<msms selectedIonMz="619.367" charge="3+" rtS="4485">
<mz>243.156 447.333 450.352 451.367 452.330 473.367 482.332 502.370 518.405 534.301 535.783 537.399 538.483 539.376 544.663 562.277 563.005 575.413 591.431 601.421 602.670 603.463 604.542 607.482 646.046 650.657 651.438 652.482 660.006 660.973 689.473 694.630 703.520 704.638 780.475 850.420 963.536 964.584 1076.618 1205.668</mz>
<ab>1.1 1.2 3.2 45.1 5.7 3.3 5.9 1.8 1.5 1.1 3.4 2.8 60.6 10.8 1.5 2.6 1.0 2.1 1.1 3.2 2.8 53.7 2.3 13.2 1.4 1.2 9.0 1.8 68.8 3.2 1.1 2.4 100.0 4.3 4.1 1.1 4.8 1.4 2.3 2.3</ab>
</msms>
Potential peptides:
* (+304.21)-LSDETLLEISK(+304.21) (high, 90%)
Calculated monoisotopic mass: 1855.0799 Da
Matched intensity: 5%
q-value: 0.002
Protein's organism: Homo sapiens
Observed mass: 1855.079 Da
Stretches of unproven order: L1-L6, I9-K11
Fragment assignments:
651.438 y3
780.475 y4
963.536 b6
1076.618 b7
1205.668 b8

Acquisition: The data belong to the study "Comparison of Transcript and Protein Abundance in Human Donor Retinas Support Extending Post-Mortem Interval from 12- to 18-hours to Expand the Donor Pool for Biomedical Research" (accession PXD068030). The sample under study is from Homo sapiens. Experimental condition: material: retina (macular punch inferior to fovea); mixed in multiplex: post-mortem interval 12 h and 18 h, 7 donors; fraction: high pH fraction 27% acetonitrile. Protease: trypsin. The mass spectrometer used was Orbitrap Eclipse, with CID as the fragmentation method.